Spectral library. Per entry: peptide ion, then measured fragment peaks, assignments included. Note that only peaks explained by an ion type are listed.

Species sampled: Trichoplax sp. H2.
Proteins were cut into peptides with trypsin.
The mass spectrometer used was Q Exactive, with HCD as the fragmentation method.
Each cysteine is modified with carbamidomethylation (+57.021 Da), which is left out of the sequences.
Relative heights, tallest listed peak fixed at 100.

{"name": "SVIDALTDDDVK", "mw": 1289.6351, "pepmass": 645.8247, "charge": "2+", "data": {"129.102": [24, "y1-H2O"], "130.086": [10, "y1-NH3"], "147.112": [23, "y1"], "159.113": [100, "a2"], "187.107": [58, "b2"], "187.143": [6, "LT-CO internal"], "201.123": [10, "ID-CO internal"], "215.139": [5, "LT internal"], "229.118": [22, "ID internal"], "246.181": [7, "y2"], "300.154": [9, "IDA internal"], "591.263": [5, "y5"], "692.310": [16, "y6"], "805.383": [18, "y7"], "876.419": [25, "y8"], "991.452": [24, "y9"], "1104.530": [22, "y10"]}}
Posterior probability: 0.99

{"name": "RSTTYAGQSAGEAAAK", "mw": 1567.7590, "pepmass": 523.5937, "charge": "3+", "data": {"129.102": [100, "y1-H2O"], "136.076": [38, "imm(Y)"], "147.112": [28, "y1"], "289.185": [17, "y3"], "296.149": [19, "b5-H2O(2+)"], "446.237": [22, "b4"], "546.286": [33, "y6"], "581.298": [21, "a5"], "609.297": [84, "b5"], "617.323": [30, "y7"], "680.344": [27, "b6"], "704.366": [22, "y8"], "737.363": [24, "b7"]}}
Posterior probability: 0.99

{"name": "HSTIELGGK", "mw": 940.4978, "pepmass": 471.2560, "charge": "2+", "data": {"74.061": [18, "imm(T)"], "84.045": [7, "imm(E-H2O)"], "84.081": [21, "imm(K-NH3)"], "86.097": [30, "imm(L/I)"], "102.055": [8, "imm(E)"], "110.071": [100, "imm(H)"], "129.102": [23, "y1-H2O"], "130.086": [7, "y1-NH3"], "147.112": [14, "y1"], "186.123": [2, "y2-H2O"], "197.104": [3, "a2"], "204.133": [11, "y2"], "207.088": [2, "b2-H2O"], "225.098": [19, "b2"], "261.156": [15, "y3"], "374.239": [10, "y4"], "462.249": [24, "precursor-H2O(2+)"], "717.409": [6, "y7"], "804.440": [5, "y8"]}}
Posterior probability: 0.99